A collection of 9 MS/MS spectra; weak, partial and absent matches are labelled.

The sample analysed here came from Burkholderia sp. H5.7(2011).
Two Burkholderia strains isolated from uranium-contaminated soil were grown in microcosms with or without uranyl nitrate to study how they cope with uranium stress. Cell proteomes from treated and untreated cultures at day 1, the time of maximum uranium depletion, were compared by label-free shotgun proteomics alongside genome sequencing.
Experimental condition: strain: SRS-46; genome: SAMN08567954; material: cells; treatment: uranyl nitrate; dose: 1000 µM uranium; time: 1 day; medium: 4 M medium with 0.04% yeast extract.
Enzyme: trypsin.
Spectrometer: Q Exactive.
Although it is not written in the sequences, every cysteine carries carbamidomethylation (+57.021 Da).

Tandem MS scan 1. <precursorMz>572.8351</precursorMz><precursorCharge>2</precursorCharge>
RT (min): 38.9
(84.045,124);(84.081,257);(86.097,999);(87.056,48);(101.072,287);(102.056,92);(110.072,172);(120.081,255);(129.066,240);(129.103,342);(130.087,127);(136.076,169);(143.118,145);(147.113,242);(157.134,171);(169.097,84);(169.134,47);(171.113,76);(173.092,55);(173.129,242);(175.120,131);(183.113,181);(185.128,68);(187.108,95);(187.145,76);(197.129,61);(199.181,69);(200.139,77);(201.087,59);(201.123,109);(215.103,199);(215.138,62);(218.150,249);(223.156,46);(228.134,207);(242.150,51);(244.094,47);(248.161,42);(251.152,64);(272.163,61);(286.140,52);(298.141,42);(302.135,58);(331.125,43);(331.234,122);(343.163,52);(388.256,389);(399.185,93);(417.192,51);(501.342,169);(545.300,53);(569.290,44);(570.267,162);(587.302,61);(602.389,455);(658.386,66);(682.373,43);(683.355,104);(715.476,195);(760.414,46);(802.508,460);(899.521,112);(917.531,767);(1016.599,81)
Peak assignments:
84.081: imm(K-NH3)
86.097: imm(L/I)
101.072: a2
129.066: b2
129.103: y1-H2O
130.087: y1-NH3
143.118: int(AV-CO)
147.113: y1
157.134: int(LA-CO)
171.113: int(AV)
185.128: int(LA)
187.108: int(VD-CO)
187.145: int(LT-CO)
197.129: int(LT-H2O)
200.139: a3
201.123: y2-NH3
215.103: int(VD)
215.138: int(LT)
218.150: y2
228.134: b3
242.150: int(GLA)
272.163: int(TIG)
286.140: int(AVD)
302.135: int(VDS)
331.234: y3
343.163: b4
388.256: y4
501.342: y5
602.389: y6
715.476: y7
802.508: y8
899.521: y9-H2O
917.531: y9
1016.599: y10
Leading candidate: GAVDSLTIGLAK
Conf.: near certain
Alternatives: n/a
Formula: C50H89N13O17
Share of listed intensity explained: 72%
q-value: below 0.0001

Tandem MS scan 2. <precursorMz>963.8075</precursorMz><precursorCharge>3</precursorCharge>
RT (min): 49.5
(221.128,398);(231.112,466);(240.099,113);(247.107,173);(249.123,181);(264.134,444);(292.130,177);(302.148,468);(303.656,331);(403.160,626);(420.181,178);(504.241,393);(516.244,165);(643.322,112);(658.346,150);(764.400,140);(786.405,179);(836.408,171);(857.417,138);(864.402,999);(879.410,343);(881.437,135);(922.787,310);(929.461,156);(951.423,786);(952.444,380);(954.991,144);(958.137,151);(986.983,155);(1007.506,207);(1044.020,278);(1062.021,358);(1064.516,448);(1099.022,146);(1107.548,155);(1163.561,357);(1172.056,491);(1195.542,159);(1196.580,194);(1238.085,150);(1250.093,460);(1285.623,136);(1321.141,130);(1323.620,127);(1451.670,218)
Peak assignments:
221.128: a2
231.112: b2-H2O
249.123: b2
302.148: b3-H2O
504.241: y5
764.400: y7
857.417: y23 3+
879.410: y8
929.461: y16 2+
958.137: p-NH3 3+
986.983: y17 2+
1007.506: y9
1099.022: y19-NH3 2+
1107.548: y19 2+
1163.561: y20-NH3 2+
1172.056: y20 2+
1195.542: b11
1250.093: y22 2+
1285.623: y23 2+
1321.141: y24 2+
1323.620: b12
Leading candidate: FTAAGVEQIDYKDTETLKDFIGENGK
Conf.: very likely
Alternatives: n/a
Formula: C128H197N31O45
Share of listed intensity explained: 43%
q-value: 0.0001

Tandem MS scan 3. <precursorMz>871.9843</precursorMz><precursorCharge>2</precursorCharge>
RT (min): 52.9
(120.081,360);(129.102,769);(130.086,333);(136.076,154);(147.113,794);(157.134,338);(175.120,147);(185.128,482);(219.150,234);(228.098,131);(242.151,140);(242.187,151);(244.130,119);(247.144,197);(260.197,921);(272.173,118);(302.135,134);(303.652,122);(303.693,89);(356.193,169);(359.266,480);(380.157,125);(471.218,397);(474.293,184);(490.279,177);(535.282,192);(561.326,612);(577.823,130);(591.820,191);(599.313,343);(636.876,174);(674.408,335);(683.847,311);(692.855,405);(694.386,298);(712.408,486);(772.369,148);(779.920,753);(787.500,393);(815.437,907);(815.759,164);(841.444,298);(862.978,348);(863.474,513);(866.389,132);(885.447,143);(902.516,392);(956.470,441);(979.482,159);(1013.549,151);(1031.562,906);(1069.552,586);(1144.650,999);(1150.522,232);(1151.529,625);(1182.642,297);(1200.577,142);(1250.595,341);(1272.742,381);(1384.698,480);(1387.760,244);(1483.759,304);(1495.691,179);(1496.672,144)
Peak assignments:
157.134: a2
175.120: y1
185.128: b2
242.151: b3
356.193: b4
561.326: y5
674.408: y6
694.386: y13 2+
779.920: y15 2+
787.500: y7
815.437: y16 2+
862.978: p-H2O 2+
863.474: p-NH3 2+
956.470: b10
1069.552: b11
1182.642: b12
1387.760: y13
Leading candidate: IAGNLTDAAEIISVSLR
Conf.: near certain
Alternatives: n/a
Formula: C75H131N21O26
Share of listed intensity explained: 33%
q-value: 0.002
Protein: TetR family transcriptional regulator (WS90_10755, A0A103ZQW3)
Protein positions: 104-120

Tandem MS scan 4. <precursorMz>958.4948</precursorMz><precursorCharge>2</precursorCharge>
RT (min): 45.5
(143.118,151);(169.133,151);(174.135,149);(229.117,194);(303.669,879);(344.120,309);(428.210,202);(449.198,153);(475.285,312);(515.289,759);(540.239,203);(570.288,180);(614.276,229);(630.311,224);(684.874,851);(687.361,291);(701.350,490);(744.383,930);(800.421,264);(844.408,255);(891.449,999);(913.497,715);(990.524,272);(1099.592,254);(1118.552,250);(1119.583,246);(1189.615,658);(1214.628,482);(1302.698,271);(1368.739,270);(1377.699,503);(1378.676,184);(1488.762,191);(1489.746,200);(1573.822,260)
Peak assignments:
229.117: b2
428.210: b5
475.285: y5
614.276: b7
687.361: y7
744.383: y8
891.449: y9
990.524: y10
1189.615: y12
1302.698: y13
1488.762: y15
Leading candidate: VEAGAGEIAQVFGPDGSIAK
Conf.: very likely
Alternatives: n/a
Formula: C84H134N22O29
Share of listed intensity explained: 35%
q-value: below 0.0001

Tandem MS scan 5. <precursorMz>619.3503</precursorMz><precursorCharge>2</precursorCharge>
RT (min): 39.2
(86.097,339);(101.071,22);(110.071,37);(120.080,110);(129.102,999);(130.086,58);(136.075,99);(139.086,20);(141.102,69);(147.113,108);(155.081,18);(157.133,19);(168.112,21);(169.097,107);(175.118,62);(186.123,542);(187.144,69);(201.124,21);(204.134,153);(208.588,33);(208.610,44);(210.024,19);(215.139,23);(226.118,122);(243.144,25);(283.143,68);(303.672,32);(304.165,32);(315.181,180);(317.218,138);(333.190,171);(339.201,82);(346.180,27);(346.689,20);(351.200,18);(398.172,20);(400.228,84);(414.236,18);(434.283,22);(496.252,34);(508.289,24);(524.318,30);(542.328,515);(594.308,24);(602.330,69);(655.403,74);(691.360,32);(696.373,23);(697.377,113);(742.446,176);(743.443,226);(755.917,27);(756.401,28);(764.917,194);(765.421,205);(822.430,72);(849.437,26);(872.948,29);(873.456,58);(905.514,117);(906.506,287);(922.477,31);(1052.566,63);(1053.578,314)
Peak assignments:
86.097: imm(L/I)
101.071: imm(Q)
120.080: imm(F)
129.102: y1-H2O
130.086: y1-NH3
136.075: imm(Y)
147.113: y1
168.112: b2-H2O
169.097: b2-NH3
186.123: b2
201.124: int(SL)
204.134: y2
226.118: int(PQ)
283.143: b5-H2O 2+
315.181: b3-H2O
317.218: y3
333.190: b3
339.201: int(LPQ)
398.172: int(FYS)
496.252: b4
542.328: y5
655.403: y6
696.373: b6
742.446: y7
905.514: y8
1052.566: y9
Leading candidate: GKFYSLPQLGK
Conf.: near certain
Alternatives: n/a
Formula: C59H92N14O15
Share of listed intensity explained: 64%
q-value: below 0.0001

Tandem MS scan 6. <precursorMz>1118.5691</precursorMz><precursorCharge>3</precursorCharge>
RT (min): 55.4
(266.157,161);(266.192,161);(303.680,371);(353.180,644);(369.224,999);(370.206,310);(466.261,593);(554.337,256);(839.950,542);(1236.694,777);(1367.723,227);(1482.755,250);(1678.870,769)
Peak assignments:
369.224: y3
554.337: y5
839.950: y15 2+
1236.694: y11
1367.723: y12
1482.755: y13
1678.870: y15
Leading candidate: QLRLVDDQATGADEYPVDMPMEVLLGKPPR
Conf.: toss-up
Alternatives: n/a

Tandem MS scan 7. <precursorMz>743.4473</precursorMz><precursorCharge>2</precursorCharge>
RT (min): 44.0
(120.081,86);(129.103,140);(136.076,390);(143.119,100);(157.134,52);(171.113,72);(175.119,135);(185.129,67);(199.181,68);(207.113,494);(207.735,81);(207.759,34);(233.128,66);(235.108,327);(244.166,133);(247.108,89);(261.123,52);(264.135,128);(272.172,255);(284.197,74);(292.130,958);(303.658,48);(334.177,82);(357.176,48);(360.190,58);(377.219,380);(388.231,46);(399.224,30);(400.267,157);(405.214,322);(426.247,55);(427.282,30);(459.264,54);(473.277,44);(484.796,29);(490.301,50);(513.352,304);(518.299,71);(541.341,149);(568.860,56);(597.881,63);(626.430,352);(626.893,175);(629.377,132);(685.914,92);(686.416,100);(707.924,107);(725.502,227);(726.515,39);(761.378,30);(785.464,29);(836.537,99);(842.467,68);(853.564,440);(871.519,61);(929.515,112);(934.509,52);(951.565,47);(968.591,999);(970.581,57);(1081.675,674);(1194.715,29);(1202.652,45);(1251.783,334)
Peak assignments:
136.076: imm(Y)
143.119: int(GL-CO)
171.113: int(GL)
207.113: a2
235.108: b2
264.135: a3
272.172: y2
284.197: int(GLI)
292.130: b3
334.177: int(YGL)
357.176: int(IDQ)
377.219: a4
399.224: int(GLID)
400.267: y3
405.214: b4
427.282: y7 2+
484.796: y8 2+
490.301: a5
513.352: y4
518.299: b5
541.341: y9 2+
597.881: y10 2+
626.430: y5
685.914: b12 2+
686.416: b12 2+ iso1
707.924: y12 2+
725.502: y6
761.378: b7
836.537: y7-NH3
853.564: y7
951.565: y8-NH3
968.591: y8
1081.675: y9
1251.783: y11
Leading candidate: AYGLIDQVLLKRP
Conf.: near certain
Alternatives: n/a
Formula: C69H116N18O18
Share of listed intensity explained: 79%
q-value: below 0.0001

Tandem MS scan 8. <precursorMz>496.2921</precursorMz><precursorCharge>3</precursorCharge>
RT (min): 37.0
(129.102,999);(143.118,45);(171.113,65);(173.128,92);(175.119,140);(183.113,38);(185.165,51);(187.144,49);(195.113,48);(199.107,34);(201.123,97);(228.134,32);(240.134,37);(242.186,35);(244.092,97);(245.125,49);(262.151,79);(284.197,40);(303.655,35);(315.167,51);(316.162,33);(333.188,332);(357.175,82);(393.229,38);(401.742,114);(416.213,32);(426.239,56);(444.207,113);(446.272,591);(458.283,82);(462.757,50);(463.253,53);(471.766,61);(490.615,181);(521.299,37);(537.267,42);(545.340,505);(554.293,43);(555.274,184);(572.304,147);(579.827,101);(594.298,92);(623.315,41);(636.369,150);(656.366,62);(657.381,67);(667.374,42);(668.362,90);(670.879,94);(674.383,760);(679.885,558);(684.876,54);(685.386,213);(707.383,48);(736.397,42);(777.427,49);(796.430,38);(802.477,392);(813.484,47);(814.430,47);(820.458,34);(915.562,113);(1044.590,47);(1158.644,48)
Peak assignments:
173.128: int(SL-CO)
175.119: y1
183.113: int(SL-H2O)
199.107: b2-NH3
201.123: int(SL)
228.134: int(LN)
242.186: int(IK)
244.092: int(NE)
245.125: y2-NH3
262.151: y2
284.197: int(VLA)
315.167: int(SLN)
316.162: y3-NH3
333.188: y3
357.175: int(LNE)
393.229: y7-NH3 2+
401.742: y7 2+
426.239: b4-NH3
444.207: int(SLNE)
446.272: y4
458.283: y8 2+
462.757: b8-H2O 2+
463.253: b8-NH3 2+
471.766: b8 2+
490.615: p-NH3 3+
521.299: b9 2+
545.340: y5
554.293: b5-H2O
555.274: b5-NH3
572.304: b5
579.827: y10 2+
636.369: y11 2+
656.366: y6-H2O
667.374: b6-H2O
668.362: b6-NH3
670.879: y12-H2O 2+
674.383: y6
679.885: y12 2+
685.386: b6
802.477: y7
813.484: b7
915.562: y8
1158.644: y10
Leading candidate: KSLNEIKEVLASR
Conf.: near certain
Alternatives: n/a
Formula: C64H115N19O21
Share of listed intensity explained: 76%
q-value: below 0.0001

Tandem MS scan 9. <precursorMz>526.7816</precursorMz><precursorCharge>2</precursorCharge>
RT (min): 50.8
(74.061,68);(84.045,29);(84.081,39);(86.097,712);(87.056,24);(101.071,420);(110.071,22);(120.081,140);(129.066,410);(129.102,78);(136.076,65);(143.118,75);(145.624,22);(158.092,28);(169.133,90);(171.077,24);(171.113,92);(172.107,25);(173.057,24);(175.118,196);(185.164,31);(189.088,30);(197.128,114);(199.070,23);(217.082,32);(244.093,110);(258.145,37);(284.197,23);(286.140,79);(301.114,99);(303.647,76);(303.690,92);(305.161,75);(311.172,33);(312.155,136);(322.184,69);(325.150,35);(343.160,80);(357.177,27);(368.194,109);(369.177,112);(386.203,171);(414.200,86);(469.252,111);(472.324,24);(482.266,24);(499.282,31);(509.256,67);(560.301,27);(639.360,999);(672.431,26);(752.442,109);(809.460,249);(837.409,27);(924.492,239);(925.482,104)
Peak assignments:
86.097: imm(L/I)
101.071: a2
120.081: imm(F)
129.066: b2
143.118: int(GL-CO)
158.092: y1-NH3
171.113: int(GL)
173.057: int(DG)
175.118: y1
244.093: b3
284.197: int(GLL)
286.140: int(DGL)
301.114: b4
305.161: y2-NH3
322.184: y2
357.177: int(ADGL)
386.203: a5
414.200: b5
469.252: y3
509.256: y4-NH3
639.360: y5
752.442: y6
809.460: y7
924.492: y8
Leading candidate: GADGLLGFFR
Conf.: near certain
Alternatives: n/a
Formula: C49H73N13O13
Share of listed intensity explained: 73%
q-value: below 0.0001